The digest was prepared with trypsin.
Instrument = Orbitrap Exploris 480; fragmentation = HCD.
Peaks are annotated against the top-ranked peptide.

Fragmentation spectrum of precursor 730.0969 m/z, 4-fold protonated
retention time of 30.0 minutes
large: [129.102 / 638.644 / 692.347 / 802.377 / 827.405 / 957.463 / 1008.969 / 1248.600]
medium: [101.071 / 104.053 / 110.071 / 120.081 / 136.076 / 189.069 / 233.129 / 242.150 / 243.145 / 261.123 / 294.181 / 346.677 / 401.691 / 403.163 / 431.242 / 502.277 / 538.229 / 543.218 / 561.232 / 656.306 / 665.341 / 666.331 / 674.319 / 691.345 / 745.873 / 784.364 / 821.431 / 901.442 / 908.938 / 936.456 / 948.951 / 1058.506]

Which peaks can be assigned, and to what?
294.18 [y2], 431.24 [y3], 502.28 [y4], 665.34 [y5], 821.43 [y7], 936.46 [y8], 1248.60 [y11], 745.87 [y13^2], 827.41 [y14^2], 908.94 [y15^2], 957.46 [y16^2], 638.64 [y16^3], 1008.97 [y17^2], 1058.51 [y18^2], 189.07 [b2], 403.16 [b4], 561.23 [b6], 674.32 [b7], 802.38 [b8], 901.44 [b9], 129.10 [y1-18], 948.95 [y16-17^2], 543.22 [b6-18], 656.31 [b7-18], 784.36 [b8-18], 233.13 [internal PY-28], 242.15 [internal LQ], 243.15 [internal NK], 261.12 [internal PY], 538.23 [internal PYYN], 101.07 [immonium Q], 104.05 [immonium M], 110.07 [immonium H], 120.08 [immonium F], 136.08 [immonium Y]

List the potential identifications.
- MGVDGTLQVCPYYNKPSQDGVYAHFK, 99%

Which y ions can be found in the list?
y2, y3, y4, y5, y7, y8, y11, y13, y14, y15, y16, y17 and y18.

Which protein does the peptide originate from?
4-hydroxy-tetrahydrodipicolinate synthase (dapA, B2UMF2), residues 95 to 120.

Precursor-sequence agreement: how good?
Theoretical m/z 730.0966; mass error +0.3 ppm.

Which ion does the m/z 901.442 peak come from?
The annotation at m/z 901.442 is b9, which stands for the first 9 residues (MGVDGTLQV), charge 1+.